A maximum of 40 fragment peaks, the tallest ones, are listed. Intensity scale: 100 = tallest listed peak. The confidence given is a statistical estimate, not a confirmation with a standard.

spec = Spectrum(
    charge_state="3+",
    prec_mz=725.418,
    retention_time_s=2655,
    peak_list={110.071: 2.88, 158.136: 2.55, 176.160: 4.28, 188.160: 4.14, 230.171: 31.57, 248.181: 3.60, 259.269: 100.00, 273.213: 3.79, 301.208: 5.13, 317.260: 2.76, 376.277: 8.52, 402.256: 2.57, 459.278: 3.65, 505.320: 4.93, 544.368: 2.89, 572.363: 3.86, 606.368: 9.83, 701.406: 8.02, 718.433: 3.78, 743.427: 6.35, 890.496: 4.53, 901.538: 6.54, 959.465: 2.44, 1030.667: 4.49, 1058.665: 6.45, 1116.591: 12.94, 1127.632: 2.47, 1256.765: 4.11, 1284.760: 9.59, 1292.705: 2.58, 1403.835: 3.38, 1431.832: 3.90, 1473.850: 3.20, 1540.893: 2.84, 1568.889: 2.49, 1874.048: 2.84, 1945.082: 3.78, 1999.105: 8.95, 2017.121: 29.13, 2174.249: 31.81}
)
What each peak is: {"376.28": "y1", "505.32": "y2", "606.37": "y3", "743.43": "y4", "890.50": "y5", "1116.59": "y7", "1473.85": "y8", "1874.05": "y12", "301.21": "b1", "402.26": "b2", "459.28": "b3", "572.36": "b4", "701.41": "b5", "1058.67": "b6", "1284.76": "b8", "1431.83": "b9", "1568.89": "b10", "273.21": "a1", "544.37": "a4", "1030.67": "a6", "1256.77": "a8", "1403.84": "a9", "1540.89": "a10", "2174.25": "precursor", "110.07": "Imm-H", "230.17": "tag ion"}
Best hit: [+229.1629]-ATGLEK[+229.1629]PEFHTEK[+229.1629], very strong, 99%
Mods: a TMT 6/10/11-plex tag on the N-terminus, a TMT 6/10/11-plex tag on K6 and a TMT 6/10/11-plex tag on K13 | Chemical formula: C90[13C]12H163N20[15N]3O28 | Theoretical neutral mass: 2173.2352 Da | Bonds covered: 11 of 12 | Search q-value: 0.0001 | Protein match: Uncharacterized zinc protease YmxG (ymxG, Q04805) | Species: Bacillus subtilis | Measured neutral mass: 2173.232 Da

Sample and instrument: Species sampled: Bacillus subtilis PY79. Recorded for this sample: strain: PY79; material: mature spores; extract: high pH reversed-phase peptide fraction; fraction: 4. Digestion: trypsin. The instrument used was Orbitrap Fusion.